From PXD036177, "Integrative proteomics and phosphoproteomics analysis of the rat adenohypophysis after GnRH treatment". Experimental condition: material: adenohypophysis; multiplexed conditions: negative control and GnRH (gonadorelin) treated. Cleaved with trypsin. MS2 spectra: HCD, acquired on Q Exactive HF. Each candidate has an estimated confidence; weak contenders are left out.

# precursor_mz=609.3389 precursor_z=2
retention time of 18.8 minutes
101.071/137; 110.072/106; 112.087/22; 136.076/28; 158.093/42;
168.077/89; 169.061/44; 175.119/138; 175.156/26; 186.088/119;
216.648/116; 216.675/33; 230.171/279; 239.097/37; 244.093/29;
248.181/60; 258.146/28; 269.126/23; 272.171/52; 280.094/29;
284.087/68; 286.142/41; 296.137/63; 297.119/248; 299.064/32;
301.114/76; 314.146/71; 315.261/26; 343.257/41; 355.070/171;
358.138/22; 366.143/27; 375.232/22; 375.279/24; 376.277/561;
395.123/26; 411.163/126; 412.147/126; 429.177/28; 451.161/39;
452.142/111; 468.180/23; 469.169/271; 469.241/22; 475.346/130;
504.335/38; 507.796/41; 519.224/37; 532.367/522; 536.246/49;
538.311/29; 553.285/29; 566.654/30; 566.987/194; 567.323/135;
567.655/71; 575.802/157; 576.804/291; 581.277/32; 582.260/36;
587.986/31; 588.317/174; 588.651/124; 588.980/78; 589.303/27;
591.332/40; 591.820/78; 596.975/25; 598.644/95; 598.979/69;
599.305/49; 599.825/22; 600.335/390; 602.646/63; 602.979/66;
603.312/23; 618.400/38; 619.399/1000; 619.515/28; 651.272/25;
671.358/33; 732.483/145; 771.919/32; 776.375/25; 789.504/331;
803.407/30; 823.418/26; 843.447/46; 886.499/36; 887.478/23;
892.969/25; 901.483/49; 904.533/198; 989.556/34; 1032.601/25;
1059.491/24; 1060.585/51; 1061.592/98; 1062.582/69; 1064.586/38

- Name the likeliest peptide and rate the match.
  {"QGQDGLSGVK[TMT6plex]": "near certain"}

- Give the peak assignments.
  - a1, 101.07
- a2, 158.09
- b2-H2O, 168.08
- b2-NH3, 169.06
- b2, 186.09
- cleaved tag, 230.17
- int(QD), 244.09
- int(GLS), 258.15
- int(DGL), 286.14
- b3-H2O, 296.14
- b3-NH3, 297.12
- int(GQD), 301.11
- b3, 314.15
- int(GQDG), 358.14
- y1, 376.28
- b4-H2O, 411.16
- b4-NH3, 412.15
- b4, 429.18
- b5-H2O, 468.18
- b5-NH3, 469.17
- y2, 475.35
- y8-H2O^2+, 507.80
- y3, 532.37
- precursor-H2O^2+, 600.34
- y4, 619.40
- y5, 732.48
- y6, 789.50
- y7, 904.53
- y8, 1032.60

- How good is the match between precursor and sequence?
  We calculate m/z 609.3380, so the error is +1.5 ppm.